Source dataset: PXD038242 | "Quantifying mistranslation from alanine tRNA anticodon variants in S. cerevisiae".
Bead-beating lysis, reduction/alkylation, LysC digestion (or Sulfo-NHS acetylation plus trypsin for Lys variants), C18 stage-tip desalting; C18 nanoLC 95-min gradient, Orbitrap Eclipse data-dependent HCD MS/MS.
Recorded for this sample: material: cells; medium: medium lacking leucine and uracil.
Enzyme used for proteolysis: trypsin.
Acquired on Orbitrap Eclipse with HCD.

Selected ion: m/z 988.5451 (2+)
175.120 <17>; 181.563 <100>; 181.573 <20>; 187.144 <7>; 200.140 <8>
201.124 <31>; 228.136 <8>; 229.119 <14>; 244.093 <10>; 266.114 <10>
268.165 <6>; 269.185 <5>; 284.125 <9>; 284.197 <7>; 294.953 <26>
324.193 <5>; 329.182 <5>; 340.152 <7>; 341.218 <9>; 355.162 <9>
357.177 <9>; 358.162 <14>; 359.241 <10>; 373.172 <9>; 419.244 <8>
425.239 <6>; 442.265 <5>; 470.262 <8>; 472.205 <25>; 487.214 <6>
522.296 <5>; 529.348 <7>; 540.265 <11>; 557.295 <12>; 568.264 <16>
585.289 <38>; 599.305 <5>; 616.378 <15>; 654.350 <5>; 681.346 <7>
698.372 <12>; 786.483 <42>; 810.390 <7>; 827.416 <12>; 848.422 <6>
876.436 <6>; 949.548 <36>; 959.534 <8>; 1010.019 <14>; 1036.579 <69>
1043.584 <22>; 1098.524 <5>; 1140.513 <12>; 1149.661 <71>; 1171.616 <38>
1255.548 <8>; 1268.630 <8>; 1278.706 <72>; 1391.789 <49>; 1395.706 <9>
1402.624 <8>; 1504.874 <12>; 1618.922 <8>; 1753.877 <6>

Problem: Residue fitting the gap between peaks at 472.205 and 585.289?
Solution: A difference of 113.084 is observed; it matches leucine or isoleucine (L/I), residue mass 113.084.

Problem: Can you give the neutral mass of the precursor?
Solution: Taking the proton mass 1.00728 off the m/z and then multiplying by 2 gives 1975.076 Da.

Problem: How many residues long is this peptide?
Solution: It contains 17 residues.

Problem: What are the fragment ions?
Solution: y1 at 175.12; y3 at 359.24; y4 at 529.35; y5 at 616.38; y7 at 786.48; y8 at 949.55; y9 at 1036.58; y10 at 1149.66; y11 at 1278.71; y12 at 1391.79; y13 at 1504.87; y14 at 1618.92; b2 at 229.12; b3 at 358.16; b4 at 472.21; b5 at 585.29; b6 at 698.37; b7 at 827.42; b3-H2O at 340.15; b5-NH3 at 568.26; b6-NH3 at 681.35; b7-NH3 at 810.39; a2 at 201.12; a5 at 557.30; NL-CO internal at 200.14; NL internal at 228.14; EN internal at 244.09; SK[+42.0106]A internal at 329.18; NLL internal at 341.22; LEN internal at 357.18; LSK[+42.0106]A internal at 442.27; LENL internal at 470.26

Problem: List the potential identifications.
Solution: DLENLLELSYGLSK[+42.0106]AIR
How sure: 99%
Other contenders: none found

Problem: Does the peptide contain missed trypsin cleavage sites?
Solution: Missed sites: 0.

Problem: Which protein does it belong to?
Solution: Inactive metallocarboxypeptidase ECM14 (ECM14, P38836), residues 330 to 346.

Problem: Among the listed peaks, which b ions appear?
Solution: b2, b3, b4, b5, b6 and b7.

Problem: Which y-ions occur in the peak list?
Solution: y1, y3, y4, y5, y7, y8, y9, y10, y11, y12, y13 and y14.